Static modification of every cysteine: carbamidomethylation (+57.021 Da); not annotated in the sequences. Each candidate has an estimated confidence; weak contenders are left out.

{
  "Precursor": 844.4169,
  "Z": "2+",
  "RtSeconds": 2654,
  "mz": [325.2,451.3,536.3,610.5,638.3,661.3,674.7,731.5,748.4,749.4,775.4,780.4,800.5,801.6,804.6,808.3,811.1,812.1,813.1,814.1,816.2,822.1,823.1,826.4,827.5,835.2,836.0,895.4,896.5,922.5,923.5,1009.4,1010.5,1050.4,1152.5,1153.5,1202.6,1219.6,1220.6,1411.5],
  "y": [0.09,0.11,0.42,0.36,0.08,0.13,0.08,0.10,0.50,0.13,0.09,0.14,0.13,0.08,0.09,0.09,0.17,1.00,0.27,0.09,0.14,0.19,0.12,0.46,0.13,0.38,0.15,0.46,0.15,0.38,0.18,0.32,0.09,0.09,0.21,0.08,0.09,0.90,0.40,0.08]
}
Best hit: EPLEPLNFPDPEYK, probability 0.99
Mods: none
Monoisotopic mass: 1686.8141 Da
Intensity explained: 60%
Neutral mass: 1686.819 Da
Fragment matches: 1219.6 (y10+); 748.4 (y6+); 895.4 (y7+); 536.3 (y4+); 1220.6 (y10+ isotope); 835.2 (precursor-H2O++); 922.5 (b8-H2O+); 610.5 (y10++); 1009.4 (y8+); 1152.5 (b10+); 896.5 (y7+ isotope); 780.4 (y13++); 661.3 (b6-H2O+); 749.4 (y6+ isotope); 451.3 (b4-H2O+); 731.5 (y12++); 775.4 (b7-H2O+); 1010.5 (y8+ isotope); 1202.6 (y10-NH3+); 1153.5 (b10+ isotope); 674.7 (y11++)

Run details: Sample details: run type: standard; material: synthetic tryptic peptide pool. Peptides were fragmented with CID and the spectra were recorded on Orbitrap Fusion ETD. Fragments were measured at unit resolution, so match them within 0.5 m/z. The peptides are synthetic standards.